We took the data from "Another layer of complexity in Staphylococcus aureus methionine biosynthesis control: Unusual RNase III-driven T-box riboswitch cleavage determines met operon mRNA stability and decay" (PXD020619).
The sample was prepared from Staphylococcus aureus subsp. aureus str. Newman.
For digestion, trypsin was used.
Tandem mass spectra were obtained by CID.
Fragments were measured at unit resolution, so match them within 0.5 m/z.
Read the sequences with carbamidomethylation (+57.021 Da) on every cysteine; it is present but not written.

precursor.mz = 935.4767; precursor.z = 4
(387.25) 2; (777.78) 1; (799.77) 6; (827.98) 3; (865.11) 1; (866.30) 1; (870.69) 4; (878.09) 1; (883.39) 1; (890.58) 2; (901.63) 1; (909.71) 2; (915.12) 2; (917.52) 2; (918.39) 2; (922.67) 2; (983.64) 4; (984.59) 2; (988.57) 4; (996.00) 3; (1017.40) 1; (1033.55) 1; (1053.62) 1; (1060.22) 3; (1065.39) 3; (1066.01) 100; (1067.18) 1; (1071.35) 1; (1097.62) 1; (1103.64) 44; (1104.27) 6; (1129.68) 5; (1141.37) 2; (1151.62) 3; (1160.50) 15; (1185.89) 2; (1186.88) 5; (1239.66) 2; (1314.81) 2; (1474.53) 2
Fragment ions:
ion	m/z
y18^2+	983.64
y29^3+	1066.01
y30^3+ +I	1103.64
b22^2+	1186.88
Peptide: FNGIIPISQLSTHHIDSPSEVVKEGDEVEAYVTK, fairly confident
Modifications: none | Molecular formula: C166H260N42O56 | Precursor error: -0.3 ppm | Matched intensity: 62% | Cleavages seen: 4 of 33 | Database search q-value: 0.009 | From protein: Small ribosomal subunit protein bS1 (rpsA, Q99U14) | Neutral mass: 3737.878 Da | Order not shown by the fragments: F1-I4, P6-D16, S17-V22, K23-K34